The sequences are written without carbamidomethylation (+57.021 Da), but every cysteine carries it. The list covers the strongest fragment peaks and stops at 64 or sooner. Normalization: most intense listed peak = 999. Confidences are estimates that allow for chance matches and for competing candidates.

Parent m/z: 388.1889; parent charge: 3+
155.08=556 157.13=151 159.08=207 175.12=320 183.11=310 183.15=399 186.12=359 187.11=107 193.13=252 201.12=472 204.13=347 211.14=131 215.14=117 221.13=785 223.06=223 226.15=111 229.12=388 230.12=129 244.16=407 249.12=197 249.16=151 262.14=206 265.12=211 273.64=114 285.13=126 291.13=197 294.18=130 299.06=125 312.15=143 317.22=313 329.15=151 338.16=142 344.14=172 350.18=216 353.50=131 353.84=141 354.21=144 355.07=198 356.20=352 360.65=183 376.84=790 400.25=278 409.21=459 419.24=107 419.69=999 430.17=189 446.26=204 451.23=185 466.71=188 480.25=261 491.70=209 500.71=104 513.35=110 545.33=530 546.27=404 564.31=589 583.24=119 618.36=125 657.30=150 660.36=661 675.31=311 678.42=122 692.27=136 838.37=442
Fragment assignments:
262.14  y_2 +DK
409.21  y_3 +F
546.27  y_4 +H
273.64  y_4^2
675.31  y_5 +E
338.16  y_5^2
838.37  y_6 +Y
419.69  y_6^2
350.18  y_8^3 +PL
657.30  y_5-18
329.15  y_5-18^2
Plausible peptides:
- NPLYEHFDK (0.99)
Calculated mass: 1161.5455 Da
Mass error: -0.5 ppm
Explained intensity: 21%
Bonds covered: 6 of 8
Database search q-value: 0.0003
Protein: Phosphomethylpyrimidine synthase (thiC, O67259)
Location: 212-220
Species: Aquifex aeolicus
Precursor neutral mass: 1161.545 Da
Order not shown by the fragments: P2-L3, D8-K9

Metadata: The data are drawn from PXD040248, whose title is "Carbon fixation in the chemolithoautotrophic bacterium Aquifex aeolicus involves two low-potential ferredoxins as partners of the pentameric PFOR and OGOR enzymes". The analysed material came from Aquifex aeolicus. enzyme=trypsin. The measurements used Q Exactive as the mass spectrometer and HCD for fragmentation.